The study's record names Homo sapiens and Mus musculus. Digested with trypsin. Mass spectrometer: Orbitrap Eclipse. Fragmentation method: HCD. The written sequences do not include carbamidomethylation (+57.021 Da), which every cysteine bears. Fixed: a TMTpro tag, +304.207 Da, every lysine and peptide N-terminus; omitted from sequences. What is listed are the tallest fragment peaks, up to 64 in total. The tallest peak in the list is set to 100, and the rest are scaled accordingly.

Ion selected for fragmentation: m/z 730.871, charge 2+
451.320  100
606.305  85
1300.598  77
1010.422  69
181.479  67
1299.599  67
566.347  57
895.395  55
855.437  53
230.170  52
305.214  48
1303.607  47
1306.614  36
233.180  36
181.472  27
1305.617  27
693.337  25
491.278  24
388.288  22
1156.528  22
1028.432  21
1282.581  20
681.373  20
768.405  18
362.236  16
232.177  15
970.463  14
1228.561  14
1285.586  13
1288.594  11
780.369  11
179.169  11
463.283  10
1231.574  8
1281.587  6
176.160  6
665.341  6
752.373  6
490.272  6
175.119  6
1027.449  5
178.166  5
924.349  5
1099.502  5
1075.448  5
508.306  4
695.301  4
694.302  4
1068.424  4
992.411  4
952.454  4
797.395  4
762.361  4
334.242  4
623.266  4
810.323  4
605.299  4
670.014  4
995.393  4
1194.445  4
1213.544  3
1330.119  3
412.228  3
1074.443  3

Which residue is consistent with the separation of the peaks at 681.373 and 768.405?
The gap equals 87.032 and corresponds to serine (S), which has a residue mass of 87.032.

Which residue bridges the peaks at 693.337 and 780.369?
Peak-to-peak difference 87.032; matches serine (S), residue mass 87.032.

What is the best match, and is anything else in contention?
GEDSSDDK
Estimated probability: 99%

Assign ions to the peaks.
mz,ion
451.320,y1+
566.347,y2+
681.373,y3+
768.405,y4+
855.437,y5+
970.463,y6+
1099.502,y7+
362.236,b1+
491.278,b2+
606.305,b3+
693.337,b4+
780.369,b5+
895.395,b6+
1010.422,b7+
952.454,y6-H2O+
762.361,b5-H2O+
992.411,b7-H2O+
334.242,a1+
463.283,a2+
665.341,a4+
752.373,a5+
305.214,whole tag

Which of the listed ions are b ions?
b1, b2, b3, b4, b5, b6 and b7.